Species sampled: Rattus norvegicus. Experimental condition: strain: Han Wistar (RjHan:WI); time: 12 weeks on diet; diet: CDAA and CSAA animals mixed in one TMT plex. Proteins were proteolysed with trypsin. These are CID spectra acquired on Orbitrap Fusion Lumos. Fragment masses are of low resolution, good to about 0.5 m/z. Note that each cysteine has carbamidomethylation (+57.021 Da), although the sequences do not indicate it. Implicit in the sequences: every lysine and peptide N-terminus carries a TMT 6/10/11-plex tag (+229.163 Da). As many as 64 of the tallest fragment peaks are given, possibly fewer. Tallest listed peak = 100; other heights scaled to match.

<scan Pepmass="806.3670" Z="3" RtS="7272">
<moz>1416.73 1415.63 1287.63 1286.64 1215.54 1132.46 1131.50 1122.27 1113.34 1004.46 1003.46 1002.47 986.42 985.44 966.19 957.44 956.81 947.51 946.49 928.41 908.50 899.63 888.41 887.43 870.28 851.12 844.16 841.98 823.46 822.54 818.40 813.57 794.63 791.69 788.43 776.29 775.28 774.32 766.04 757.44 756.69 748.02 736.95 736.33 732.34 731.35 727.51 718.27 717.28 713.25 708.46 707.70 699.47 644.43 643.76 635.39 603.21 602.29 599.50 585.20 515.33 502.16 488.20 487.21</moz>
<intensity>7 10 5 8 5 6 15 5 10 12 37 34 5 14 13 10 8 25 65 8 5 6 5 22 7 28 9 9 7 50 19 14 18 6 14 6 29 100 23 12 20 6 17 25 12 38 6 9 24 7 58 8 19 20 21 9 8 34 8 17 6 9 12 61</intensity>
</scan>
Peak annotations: 487.21 (y4) | 717.28 (y6) | 774.32 (y7) | 887.43 (y8) | 1002.47 (y9) | 1131.50 (y10) | 707.70 (y13^2+) | 736.33 (y14^2+) | 844.16 (y16^2+) | 515.33 (b3) | 731.35 (b5) | 818.40 (b6) | 946.49 (b7) | 1003.46 (b8) | 1215.54 (b10) | 1286.64 (b11) | 643.76 (b11^2+) | 1415.63 (b12) | 708.46 (b12^2+) | 766.04 (b13^2+) | 822.54 (b14^2+) | 851.12 (b15^2+) | 966.19 (b17^2+) | 1122.27 (b20^2+) | 585.20 (y5-NH3) | 727.51 (y14-H2O^2+) | 928.41 (b7-H2O) | 599.50 (b10-H2O^2+) | 813.57 (b14-H2O^2+) | 841.98 (b15-H2O^2+) | 602.29 (y5 or b4) | 985.44 (b8-H2O or y9-NH3) | 488.20 (y4 iso1) | 718.27 (y6 iso1) | 732.34 (b5 iso1) | 775.28 (y7 iso1) | 888.41 (y8 iso1) | 947.51 (b7 iso1) | 1004.46 (b8 iso1) | 1132.46 (y10 iso1) | 1287.63 (b11 iso1) | 1416.73 (b12 iso1)
Assignment: LGDSESQGPDAEDLGDDPSQR [99%]
Elemental formula: C94[13C]4H154N27[15N]O43 | Monoisotopic mass: 2416.0829 Da | Error: -1.5 ppm | Bonds covered: 13 of 20